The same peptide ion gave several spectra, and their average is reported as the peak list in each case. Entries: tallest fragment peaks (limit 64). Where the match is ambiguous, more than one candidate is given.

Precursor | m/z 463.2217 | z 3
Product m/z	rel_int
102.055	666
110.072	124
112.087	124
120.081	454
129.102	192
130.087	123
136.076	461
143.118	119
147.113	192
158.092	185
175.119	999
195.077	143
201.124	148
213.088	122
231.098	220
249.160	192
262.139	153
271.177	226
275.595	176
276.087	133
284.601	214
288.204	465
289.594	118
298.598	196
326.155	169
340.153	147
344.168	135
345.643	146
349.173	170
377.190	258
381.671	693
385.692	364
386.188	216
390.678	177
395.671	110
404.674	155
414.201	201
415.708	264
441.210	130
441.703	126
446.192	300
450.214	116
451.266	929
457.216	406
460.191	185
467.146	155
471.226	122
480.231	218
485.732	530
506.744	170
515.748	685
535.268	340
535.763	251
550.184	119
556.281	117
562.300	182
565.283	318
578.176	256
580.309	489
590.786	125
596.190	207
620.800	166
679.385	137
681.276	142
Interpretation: EEVAELVEYLR, carrying a potassium ion in place of a proton (+37.956 Da) at an undetermined site
Est. probability: 99%
Protein's organism: Escherichia coli
Peaks accounted for: 102.06 (a(1)) | 112.09 (Imm-R-17) | 136.08 (Imm-Y) | 158.09 (y(1)-17) | 175.12 (y(1)) | 231.10 (a(2)) | 271.18 (y(2)-17) | 288.20 (y(2)) | 340.15 (b(3)-18) | 344.17 (y(8)^3) | 377.19 (y(9)^3) | 451.27 (y(3)) | 457.22 (p-18^3) | 471.23 (y(7)-18^2) | 480.23 (y(7)^2) | 506.74 (y(8)-18^2) | 515.75 (y(8)^2) | 556.28 (y(9)-18^2) | 562.30 (y(4)-18) | 565.28 (y(9)^2) | 578.18 (b(5)-18) | 580.31 (y(4)) | 596.19 (b(5)) | 620.80 (y(10)-18^2) | 679.39 (y(5))

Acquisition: Sample source (organism): Escherichia coli. The fragmentation method was HCD.